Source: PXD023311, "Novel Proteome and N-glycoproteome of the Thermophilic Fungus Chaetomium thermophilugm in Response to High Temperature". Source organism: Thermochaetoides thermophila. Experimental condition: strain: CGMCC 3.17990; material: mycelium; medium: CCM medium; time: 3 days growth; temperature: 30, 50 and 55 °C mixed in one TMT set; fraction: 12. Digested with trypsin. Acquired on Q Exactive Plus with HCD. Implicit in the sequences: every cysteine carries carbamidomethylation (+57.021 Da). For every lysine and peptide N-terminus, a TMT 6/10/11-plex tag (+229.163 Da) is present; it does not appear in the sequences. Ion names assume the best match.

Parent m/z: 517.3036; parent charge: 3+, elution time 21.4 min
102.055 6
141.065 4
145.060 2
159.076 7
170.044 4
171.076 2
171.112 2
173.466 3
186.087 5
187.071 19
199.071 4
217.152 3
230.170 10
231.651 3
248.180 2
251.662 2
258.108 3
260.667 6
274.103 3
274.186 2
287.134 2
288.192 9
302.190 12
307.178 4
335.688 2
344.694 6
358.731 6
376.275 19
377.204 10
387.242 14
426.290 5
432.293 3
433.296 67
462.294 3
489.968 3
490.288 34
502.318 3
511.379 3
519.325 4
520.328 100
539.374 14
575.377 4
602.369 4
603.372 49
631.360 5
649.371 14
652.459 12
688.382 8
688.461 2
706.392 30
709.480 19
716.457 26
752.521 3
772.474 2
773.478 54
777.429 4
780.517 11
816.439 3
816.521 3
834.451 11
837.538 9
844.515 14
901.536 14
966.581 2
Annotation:
- 102.055: immonium E
- 145.060: int SG
- 159.076: int GE-CO
- 171.112: int LG
- 186.087: int GAG
- 187.071: int GE
- 217.152: y2++
- 230.170: tag ion
- 251.662: y3-H2O++
- 258.108: int AGE
- 260.667: y3++
- 274.103: int GES
- 344.694: y5-H2O++
- 376.275: y1
- 377.204: b1
- 426.290: b2-CH4SO
- 433.296: y2
- 462.294: a2
- 490.288: b2
- 502.318: y3-H2O
- 520.328: y3
- 539.374: b3-CH4SO
- 575.377: a3
- 603.372: b3
- 631.360: y4-H2O
- 649.371: y4
- 652.459: b4-CH4SO
- 688.382: y5-H2O
- 688.461: a4
- 706.392: y5
- 709.480: b5-CH4SO
- 716.457: b4
- 773.478: b5
- 777.429: y6
- 780.517: b6-CH4SO
- 816.439: y7-H2O
- 816.521: a6
- 834.451: y7
- 837.538: b7-CH4SO
- 844.515: b6
- 901.536: b7
- 966.581: b8-CH4SO
Top hit: M[Oxidation]LLLGAGESGK
Assignment confidence: 99%
PTMs: oxidation on M1
Formula: C62[13C]8H122N14[15N]2O20S
Error: -4.0 ppm
Explained intensity: 87%
Cleavages seen: 10 of 10
From protein: Uncharacterized protein (CTHT_0022920, G0S4I2)
Taxon: Chaetomium thermophilum
Observed mass: 1548.889 Da